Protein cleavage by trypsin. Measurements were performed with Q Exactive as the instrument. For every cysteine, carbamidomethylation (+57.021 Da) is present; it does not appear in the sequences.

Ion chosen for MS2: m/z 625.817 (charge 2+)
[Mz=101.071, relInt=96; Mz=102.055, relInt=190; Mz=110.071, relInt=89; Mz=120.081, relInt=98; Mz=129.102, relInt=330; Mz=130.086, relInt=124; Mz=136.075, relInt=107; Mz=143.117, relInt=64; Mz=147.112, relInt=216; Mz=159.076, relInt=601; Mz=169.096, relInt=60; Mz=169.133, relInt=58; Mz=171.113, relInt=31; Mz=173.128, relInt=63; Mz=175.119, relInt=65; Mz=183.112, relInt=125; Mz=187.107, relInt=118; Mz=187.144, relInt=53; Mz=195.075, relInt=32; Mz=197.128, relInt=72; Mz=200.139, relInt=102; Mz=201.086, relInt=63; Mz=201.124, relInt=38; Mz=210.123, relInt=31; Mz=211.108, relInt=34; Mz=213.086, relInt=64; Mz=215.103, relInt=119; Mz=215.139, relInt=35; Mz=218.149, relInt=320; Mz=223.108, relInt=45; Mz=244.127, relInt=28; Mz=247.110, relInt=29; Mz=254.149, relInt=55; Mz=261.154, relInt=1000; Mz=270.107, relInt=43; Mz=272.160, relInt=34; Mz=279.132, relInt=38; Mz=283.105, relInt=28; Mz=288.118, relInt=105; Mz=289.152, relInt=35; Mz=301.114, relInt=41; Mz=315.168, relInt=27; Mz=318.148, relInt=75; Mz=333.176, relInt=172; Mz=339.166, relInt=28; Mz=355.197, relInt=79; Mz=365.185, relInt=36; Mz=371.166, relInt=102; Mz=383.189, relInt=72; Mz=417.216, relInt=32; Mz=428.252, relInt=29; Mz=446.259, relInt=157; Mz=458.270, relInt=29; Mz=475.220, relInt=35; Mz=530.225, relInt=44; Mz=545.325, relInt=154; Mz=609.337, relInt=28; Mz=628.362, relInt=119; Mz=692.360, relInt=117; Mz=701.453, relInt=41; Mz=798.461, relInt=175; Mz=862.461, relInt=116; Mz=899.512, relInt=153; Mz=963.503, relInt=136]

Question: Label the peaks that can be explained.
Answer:
- 102.055: imm E
- 129.102: y1-H2O
- 130.086: y1-NH3
- 147.112: y1
- 159.076: b2
- 200.139: y2-H2O
- 201.124: y2-NH3
- 218.149: y2
- 254.149: TGL-H2O internal
- 270.107: b3-H2O
- 272.160: TGL internal
- 288.118: b3
- 315.168: y3-H2O
- 318.148: GLM(ox) internal
- 333.176: y3
- 417.216: GLM(ox)V internal
- 428.252: y4-H2O
- 446.259: y4
- 475.220: M(ox)VLD internal
- 545.325: y5
- 628.362: y6-CH4SO
- 692.360: y6
- 862.461: y8
- 899.512: y9-CH4SO

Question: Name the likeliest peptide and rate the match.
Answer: SAETGLM(ox)VLDAK
ID confidence: 99%

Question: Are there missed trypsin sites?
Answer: No missed sites.